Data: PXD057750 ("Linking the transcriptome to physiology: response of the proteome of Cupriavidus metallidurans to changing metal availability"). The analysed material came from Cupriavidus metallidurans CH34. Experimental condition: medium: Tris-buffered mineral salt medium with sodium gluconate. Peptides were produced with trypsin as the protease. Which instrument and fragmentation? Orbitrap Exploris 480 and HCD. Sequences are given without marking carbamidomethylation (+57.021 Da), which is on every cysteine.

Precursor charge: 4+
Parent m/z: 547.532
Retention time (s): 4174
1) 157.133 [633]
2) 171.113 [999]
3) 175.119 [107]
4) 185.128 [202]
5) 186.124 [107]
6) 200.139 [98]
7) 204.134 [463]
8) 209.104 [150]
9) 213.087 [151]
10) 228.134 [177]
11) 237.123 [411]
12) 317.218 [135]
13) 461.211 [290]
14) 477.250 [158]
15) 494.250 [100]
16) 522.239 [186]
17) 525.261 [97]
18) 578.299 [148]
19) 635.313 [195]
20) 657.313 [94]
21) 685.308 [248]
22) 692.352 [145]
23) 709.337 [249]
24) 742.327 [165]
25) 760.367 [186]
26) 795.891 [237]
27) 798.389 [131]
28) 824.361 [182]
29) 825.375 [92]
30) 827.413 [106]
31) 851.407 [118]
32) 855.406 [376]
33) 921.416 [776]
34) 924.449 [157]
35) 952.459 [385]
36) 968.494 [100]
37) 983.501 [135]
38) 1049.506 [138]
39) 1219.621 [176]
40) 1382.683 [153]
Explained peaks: b2 = 171.113, y8 = 921.416, internal AL-CO = 157.133, y2 = 204.134, y18(2+) = 952.459, y8(2+) = 461.211, y6 = 709.337, y14(2+) = 795.891, internal AL = 185.128, y18(3+) = 635.313, y13(2+) = 760.367, y7 = 824.361, internal LGG = 228.134, y11 = 1219.621, y4 = 477.250, y12 = 1382.683, internal PD = 213.087, internal AH = 209.104, y5 = 578.299, y9 = 1049.506, y3 = 317.218, b19-H2O(2+) = 983.501, y15-NH3(2+) = 851.407, y2-H2O = 186.124, b10 = 968.494, y9(2+) = 525.261
Ranking:
1. VALGGAQAHYGIKPDMTCLGK (confidence 0.99)
Modified residues: only the fixed ones
Bonds covered: 14 of 20
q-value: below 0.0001
Observed mass: 2186.099 Da
Order taken from the database: V1-A2, G4-Q7, G11-I12, G20-K21